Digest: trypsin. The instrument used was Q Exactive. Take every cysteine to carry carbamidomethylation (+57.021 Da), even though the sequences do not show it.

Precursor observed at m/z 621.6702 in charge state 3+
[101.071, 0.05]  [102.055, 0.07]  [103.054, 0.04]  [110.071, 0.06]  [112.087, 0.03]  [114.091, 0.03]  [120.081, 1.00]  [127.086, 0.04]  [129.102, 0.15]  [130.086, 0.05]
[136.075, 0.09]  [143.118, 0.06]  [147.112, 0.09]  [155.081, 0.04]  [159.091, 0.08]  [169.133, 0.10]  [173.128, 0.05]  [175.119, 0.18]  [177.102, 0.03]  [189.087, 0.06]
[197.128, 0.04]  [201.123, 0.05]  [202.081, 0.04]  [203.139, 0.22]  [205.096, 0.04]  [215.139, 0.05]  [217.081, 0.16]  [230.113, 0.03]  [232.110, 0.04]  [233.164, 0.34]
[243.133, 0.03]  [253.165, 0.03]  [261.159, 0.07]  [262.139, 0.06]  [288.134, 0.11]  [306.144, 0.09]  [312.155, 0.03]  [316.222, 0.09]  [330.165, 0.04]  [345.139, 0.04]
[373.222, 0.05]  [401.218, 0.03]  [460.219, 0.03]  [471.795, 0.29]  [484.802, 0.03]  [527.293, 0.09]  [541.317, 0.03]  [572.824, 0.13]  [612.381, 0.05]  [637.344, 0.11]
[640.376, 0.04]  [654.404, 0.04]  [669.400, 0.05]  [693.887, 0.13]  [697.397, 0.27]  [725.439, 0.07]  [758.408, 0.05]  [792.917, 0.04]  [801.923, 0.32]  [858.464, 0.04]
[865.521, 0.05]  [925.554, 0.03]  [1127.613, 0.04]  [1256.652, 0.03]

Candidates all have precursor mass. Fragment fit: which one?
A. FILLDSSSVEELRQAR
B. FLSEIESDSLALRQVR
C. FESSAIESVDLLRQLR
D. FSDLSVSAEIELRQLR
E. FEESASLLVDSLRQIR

Option B: FLSEIESDSLALRQVR.

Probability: 99%
Marked peaks:
175.119: y1
471.795: y8 2+
572.824: y10 2+
637.344: y11 2+
693.887: y12 2+
758.408: y13 2+
801.923: y14 2+
858.464: y15 2+
261.159: b2
541.317: y4-NH3
654.404: y5-NH3
725.439: y6-NH3
925.554: y8-NH3
1127.613: y10-NH3
1256.652: y11-NH3
792.917: y14-H2O 2+
233.164: a2
173.128: LS-CO internal
189.087: SE-CO internal
201.123: LS internal
215.139: EI-CO internal
217.081: SE internal
243.133: EI internal
312.155: LSE-H2O internal
330.165: LSE internal
101.071: imm(Q)
102.055: imm(E)
112.087: imm(R-NH3)
120.081: imm(F)